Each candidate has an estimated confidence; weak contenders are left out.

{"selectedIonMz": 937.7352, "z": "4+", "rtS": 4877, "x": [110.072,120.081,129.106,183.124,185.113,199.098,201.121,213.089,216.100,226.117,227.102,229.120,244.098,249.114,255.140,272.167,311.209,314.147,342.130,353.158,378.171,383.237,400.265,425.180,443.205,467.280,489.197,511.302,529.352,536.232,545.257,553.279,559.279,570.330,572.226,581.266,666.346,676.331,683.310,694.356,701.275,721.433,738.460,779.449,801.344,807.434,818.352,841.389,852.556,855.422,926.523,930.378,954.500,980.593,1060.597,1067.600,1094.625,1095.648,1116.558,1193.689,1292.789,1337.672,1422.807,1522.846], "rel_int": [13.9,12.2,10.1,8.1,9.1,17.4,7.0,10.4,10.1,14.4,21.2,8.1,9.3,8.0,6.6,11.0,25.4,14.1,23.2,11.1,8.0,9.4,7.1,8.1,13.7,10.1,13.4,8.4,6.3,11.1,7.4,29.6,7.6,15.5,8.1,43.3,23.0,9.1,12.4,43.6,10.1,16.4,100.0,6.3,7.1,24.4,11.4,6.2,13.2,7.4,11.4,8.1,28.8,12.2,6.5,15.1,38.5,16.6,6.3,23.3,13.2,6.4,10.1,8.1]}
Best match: VESQHIIFIPESQQTPDEFTEVVNEIPAGIKPR, 90%
Modified residues: none; Chemical formula: C168H263N43O54; Calculated mass: 3746.9156 Da; Share of listed intensity explained: 57%; Bonds covered: 14 of 32; Protein: Alpha/beta hydrolase (cgR_2638, A0AB72VDT0); Precursor neutral mass: 3746.912 Da
Peak identities:
272.167	y2
400.265	y3
738.460	y7
980.593	y9
1094.625	y10
1193.689	y11
1292.789	y12
1522.846	y14
229.120	b2
581.266	b5
694.356	b6
807.434	b7
954.500	b8
1067.600	b9
255.140	y2-NH3
383.237	y3-NH3
721.433	y7-NH3
676.331	b6-H2O
201.121	a2
226.117	internal PAG
227.102	internal PE
342.130	internal PDE
353.158	internal SQH
489.197	internal PDEF
511.302	internal HIIF
110.072	Imm-H
120.081	Imm-F

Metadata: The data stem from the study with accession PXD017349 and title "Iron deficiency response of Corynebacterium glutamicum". In terms of species, the sample is from Corynebacterium glutamicum ATCC 13032. Sample conditions: strain: ATCC 13032; genotype: wild type; material: cells; medium: glucose minimal medium; time: late exponential phase; treatment: regular iron; dose: 36 µM iron. Digest: trypsin. The peptides were measured on TripleTOF 6600.